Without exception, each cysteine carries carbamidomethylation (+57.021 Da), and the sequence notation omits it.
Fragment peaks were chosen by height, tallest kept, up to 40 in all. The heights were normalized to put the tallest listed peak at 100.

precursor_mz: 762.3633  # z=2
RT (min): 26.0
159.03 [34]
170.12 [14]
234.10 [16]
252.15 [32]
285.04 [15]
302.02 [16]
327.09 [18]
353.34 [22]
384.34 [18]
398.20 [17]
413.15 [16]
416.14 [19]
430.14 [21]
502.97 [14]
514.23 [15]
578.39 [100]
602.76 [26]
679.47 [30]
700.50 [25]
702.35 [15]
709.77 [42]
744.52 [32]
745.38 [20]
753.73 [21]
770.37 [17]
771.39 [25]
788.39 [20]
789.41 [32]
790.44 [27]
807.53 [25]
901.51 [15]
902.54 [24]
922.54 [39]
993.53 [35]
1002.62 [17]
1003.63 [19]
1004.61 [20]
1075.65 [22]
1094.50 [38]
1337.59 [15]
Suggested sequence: WDQTADQTPGATPK[Label:13C(6)15N(2)]
Estimated confidence: 99%
Precursor mass error: -1.5 ppm
Organism: Homo sapiens
Residues whose order the peaks leave open: P9-A11, P13-K14
Peak labels: 252.15 is y_2, 353.34 is y_3, 578.39 is y_6, 679.47 is y_7, 807.53 is y_8, 922.54 is y_9, 993.53 is y_10, 1094.50 is y_11, 1337.59 is y_13, 302.02 is b_2, 430.14 is b_3, 413.15 is b_3-NH3, 514.23 is b_4-NH3, 753.73 is parent-H2O^2+

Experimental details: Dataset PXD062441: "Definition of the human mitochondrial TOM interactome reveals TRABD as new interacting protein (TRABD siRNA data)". Sample: Homo sapiens. Digestion: trypsin. The mass spectrometer used was Orbitrap Ascend, with HCD as the fragmentation method. Fragment m/z values are accurate only to about 0.5.